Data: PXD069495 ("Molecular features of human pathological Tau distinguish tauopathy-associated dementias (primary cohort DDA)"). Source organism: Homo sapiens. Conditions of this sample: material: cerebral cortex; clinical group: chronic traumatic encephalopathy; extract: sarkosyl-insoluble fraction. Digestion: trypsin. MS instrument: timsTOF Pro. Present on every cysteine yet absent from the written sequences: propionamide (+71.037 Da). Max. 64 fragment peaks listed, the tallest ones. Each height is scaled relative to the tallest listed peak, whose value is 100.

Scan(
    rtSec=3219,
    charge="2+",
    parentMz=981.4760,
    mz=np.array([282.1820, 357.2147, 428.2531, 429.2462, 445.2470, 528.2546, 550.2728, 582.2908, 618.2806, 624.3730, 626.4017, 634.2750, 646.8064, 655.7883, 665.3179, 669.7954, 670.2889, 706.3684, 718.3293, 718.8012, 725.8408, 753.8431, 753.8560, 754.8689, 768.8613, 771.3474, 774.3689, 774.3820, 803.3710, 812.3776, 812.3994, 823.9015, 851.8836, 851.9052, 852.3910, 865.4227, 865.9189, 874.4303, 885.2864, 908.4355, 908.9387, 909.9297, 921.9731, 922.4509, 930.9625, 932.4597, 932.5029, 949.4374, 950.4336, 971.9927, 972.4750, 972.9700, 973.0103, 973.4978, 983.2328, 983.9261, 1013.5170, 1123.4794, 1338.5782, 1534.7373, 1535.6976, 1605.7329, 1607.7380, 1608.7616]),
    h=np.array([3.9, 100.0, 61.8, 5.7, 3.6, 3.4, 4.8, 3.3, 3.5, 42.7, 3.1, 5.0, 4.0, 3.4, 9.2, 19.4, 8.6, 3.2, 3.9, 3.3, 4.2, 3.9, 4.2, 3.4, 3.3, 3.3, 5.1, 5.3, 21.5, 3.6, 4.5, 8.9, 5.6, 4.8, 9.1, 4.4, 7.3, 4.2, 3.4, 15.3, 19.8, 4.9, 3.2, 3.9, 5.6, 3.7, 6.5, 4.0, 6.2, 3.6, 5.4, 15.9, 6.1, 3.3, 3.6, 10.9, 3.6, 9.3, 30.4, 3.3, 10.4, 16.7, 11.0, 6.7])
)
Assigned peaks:
| m/z | ion |
|---|---|
| 357.21 | y3 +PLQ |
| 428.25 | y4 +A |
| 624.37 | y6 +PV |
| 1013.52 | y10 |
| 528.25 | b4 |
| 665.32 | b5 +H |
| 812.38 | b6 +F |
| 949.44 | b7 +H |
| 1123.48 | b8 +C |
| 634.28 | b10++ +SG |
| 1338.58 | b11 +A |
| 669.80 | b11++ |
| 718.33 | b12++ +P |
| 1605.73 | b14 +VA |
| 803.37 | b14++ |
| 851.91 | b15++ +P |
| 908.44 | b16++ +L |
| 972.48 | prec-H2O++ |
| 972.97 | prec-NH3++ |
| 282.18 | int(APL) |
| 908.94 | b16++ iso1 |
First choice: WQNVHFHCSGAPVAPLQ
Certainty: 0.99
Mass error: +0.4 ppm
Share of listed intensity explained: 65%
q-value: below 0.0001
Protein match: Calcium/calmodulin-dependent protein kinase type II subunit beta (CAMK2B, Q13554)
Precursor neutral mass: 1960.937 Da
Stretches of unproven order: W1-V4, S9-G10